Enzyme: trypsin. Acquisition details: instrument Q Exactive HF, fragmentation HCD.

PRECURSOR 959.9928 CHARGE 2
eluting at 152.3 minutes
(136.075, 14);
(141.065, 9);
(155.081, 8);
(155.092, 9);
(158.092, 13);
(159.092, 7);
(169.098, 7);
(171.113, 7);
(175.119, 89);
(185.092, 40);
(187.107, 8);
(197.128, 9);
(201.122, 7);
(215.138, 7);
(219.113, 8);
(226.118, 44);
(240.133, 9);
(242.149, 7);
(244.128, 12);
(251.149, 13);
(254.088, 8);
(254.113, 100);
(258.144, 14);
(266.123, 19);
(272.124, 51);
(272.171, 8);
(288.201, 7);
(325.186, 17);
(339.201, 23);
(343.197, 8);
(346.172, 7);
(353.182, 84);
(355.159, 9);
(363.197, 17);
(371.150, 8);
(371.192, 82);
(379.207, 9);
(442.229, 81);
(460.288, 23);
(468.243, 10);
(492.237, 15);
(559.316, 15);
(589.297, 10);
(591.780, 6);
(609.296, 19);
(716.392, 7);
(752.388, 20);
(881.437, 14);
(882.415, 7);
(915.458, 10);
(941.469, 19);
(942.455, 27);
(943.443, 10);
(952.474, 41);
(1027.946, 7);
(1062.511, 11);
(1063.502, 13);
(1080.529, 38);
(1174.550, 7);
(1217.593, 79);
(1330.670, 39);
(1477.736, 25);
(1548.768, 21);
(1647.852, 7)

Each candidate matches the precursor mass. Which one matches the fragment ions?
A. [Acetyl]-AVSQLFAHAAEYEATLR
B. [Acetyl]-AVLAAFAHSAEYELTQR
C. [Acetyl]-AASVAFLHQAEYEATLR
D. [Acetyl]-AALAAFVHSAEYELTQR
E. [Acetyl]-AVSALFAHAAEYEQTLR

Answer: C
Matching b and y ions: 6 for A, 1 for B, 18 for C, 2 for D and 7 for E.

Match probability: 0.99
Fragment ions: {"y(1)": 175.12, "y(2)": 288.20, "y(4)": 460.29, "y(6)": 752.39, "y(7)": 881.44, "y(8)": 952.47, "y(9)": 1080.53, "y(10)": 1217.59, "y(10)++": 609.30, "y(11)": 1330.67, "y(12)": 1477.74, "y(13)": 1548.77, "y(14)": 1647.85, "b(2)": 185.09, "b(3)": 272.12, "b(4)": 371.19, "b(5)": 442.23, "b(6)": 589.30, "y(1)-NH3": 158.09, "y(9)-H2O": 1062.51, "y(9)-NH3": 1063.50, "b(3)-H2O": 254.11, "b(4)-H2O": 353.18, "a(3)": 244.13, "a(4)": 343.20, "SV-H2O internal": 169.10, "VA internal": 171.11, "SV internal": 187.11, "TL-H2O internal": 197.13, "TL internal": 215.14, "AF internal": 219.11, "ASV-H2O internal": 240.13, "LH internal": 251.15, "ASV internal": 258.14, "HQ internal": 266.12, "LHQ internal": 379.21, "Imm-Y": 136.08}